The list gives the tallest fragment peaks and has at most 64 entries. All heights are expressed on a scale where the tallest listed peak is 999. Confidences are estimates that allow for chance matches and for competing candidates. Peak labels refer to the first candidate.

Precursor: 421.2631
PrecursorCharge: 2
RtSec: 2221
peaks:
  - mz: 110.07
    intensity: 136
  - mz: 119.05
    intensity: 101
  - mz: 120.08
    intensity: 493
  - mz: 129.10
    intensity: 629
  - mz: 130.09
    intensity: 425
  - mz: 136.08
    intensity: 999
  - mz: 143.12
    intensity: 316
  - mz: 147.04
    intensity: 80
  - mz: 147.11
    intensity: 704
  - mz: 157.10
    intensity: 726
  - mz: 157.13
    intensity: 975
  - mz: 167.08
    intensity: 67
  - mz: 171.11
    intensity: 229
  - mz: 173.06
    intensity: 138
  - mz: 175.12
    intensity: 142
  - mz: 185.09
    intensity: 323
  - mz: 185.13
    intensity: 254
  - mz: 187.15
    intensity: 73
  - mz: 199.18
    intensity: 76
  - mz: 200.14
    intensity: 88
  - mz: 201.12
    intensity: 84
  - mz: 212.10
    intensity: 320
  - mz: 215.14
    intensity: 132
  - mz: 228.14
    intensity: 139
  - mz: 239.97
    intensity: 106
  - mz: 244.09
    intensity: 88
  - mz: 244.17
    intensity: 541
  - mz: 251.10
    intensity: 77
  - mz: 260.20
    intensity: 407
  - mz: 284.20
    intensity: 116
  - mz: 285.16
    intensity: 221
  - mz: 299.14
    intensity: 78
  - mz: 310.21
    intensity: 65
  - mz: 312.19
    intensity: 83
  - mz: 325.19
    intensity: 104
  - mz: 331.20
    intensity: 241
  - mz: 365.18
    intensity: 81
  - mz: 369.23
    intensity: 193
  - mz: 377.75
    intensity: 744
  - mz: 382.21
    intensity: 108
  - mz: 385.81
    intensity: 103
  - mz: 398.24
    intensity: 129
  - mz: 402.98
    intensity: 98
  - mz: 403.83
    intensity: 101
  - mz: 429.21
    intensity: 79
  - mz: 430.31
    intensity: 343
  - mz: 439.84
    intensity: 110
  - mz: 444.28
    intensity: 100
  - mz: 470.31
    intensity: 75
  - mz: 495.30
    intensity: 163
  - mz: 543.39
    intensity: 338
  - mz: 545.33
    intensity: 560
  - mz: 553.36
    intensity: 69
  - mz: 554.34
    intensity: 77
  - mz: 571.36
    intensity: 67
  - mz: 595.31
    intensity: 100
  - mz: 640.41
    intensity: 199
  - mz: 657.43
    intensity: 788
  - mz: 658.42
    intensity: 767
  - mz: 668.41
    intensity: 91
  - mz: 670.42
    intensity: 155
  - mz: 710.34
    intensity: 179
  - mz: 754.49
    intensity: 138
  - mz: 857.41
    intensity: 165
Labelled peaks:
y6+	657.43
y7++	377.75
a2+	157.10
y1+	147.11
y1-H2O+	129.10
y1-NH3+	130.09
y2+	260.20
y4+	430.31
y5+	543.39
b2+	185.09
int(NLG)	285.16
y6-NH3+	640.41
y7-NH3++	369.23
int(PNLGI)	495.30
y7+	754.49
int(NLGI)	398.24
int(LGI)	284.20
int(PNLG)	382.21
b3+	299.14
b2-H2O+	167.08
Candidates, best first:
1. SPNLGILK, probability 99%
Modified residues: none
Formula: C38H68N10O11
Monoisotopic mass: 840.5069 Da
Explained intensity: 43%
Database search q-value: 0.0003
Source protein: Small ribosomal subunit protein mS46 (RSM28, Q03430)
Protein positions: 243-250
Protein's organism: Saccharomyces cerevisiae
Measured neutral mass: 840.512 Da

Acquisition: organism=Saccharomyces cerevisiae. Recorded for this sample: material: mitochondria; genotype: fmp40 deletion; method: Orbitrap Exploris 480, DDA positive mode. The peptides result from digestion with trypsin. Peptide fragmentation: HCD.